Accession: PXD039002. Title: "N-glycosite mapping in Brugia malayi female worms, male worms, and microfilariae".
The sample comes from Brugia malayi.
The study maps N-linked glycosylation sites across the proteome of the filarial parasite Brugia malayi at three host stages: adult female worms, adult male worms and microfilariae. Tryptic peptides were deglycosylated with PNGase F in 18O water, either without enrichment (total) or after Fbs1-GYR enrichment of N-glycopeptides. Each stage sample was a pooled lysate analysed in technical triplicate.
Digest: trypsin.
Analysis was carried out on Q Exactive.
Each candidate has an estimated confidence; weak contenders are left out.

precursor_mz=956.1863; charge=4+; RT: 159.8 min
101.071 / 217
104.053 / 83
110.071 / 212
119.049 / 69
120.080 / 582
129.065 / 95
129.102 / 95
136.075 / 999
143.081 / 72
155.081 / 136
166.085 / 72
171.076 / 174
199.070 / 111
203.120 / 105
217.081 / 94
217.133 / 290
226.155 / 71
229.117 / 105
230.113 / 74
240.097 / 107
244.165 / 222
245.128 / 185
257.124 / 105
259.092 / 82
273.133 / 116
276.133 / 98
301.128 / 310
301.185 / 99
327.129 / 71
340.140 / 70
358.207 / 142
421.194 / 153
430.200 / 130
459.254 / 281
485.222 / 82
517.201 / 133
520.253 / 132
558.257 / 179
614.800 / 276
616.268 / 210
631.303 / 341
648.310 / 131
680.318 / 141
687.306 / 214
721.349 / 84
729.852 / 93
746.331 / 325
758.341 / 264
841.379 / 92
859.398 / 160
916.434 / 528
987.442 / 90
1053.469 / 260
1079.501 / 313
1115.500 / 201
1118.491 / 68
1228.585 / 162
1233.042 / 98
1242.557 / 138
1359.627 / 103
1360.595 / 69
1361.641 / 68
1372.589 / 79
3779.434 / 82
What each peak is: {"244.165": "y2", "301.185": "y3", "358.207": "y4", "459.254": "y5", "631.303": "y7", "746.331": "y8", "916.434": "y10", "1079.501": "y11", "1242.557": "y12", "1053.469": "y19^2", "301.128": "b2", "517.201": "b4", "616.268": "b5", "687.306": "b6", "758.341": "b7", "859.398": "b8", "430.200": "b8^2", "987.442": "b9", "1115.500": "b10", "558.257": "b10^2", "1228.585": "b11", "614.800": "b11^2", "1359.627": "b12", "680.318": "b12^2", "729.852": "b13^2", "129.102": "y1-H2O", "226.155": "y2-H2O", "841.379": "b8-H2O", "421.194": "b8-H2O^2", "485.222": "b9-H2O^2", "273.133": "a2", "143.081": "int AA", "155.081": "int GP", "199.070": "int SE-H2O", "217.081": "int SE", "217.133": "int PF-CO", "229.117": "int EV", "230.113": "int TQ", "245.128": "int PF", "257.124": "int QQ", "259.092": "int EE", "276.133": "int FQ", "327.129": "int YY", "520.253": "int PFFQ", "648.310": "int PFFQQ", "101.071": "imm Q", "104.053": "imm M", "110.071": "imm H", "120.080": "imm F", "136.075": "imm Y"}
Best match: HYSEVAATQQLMVEEPFFQQSEYYGIDGDTGGPK
Reliability: secure
Also possible: none
Monoisotopic mass: 3820.7203 Da | Precursor mass error: -1.1 ppm | Intensity explained: 89% | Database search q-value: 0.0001 | Observed mass: 3820.716 Da | Order taken from the database: H1-Y2, S3-E4, P16-E22, G25-I26, G28-D29, P33-K34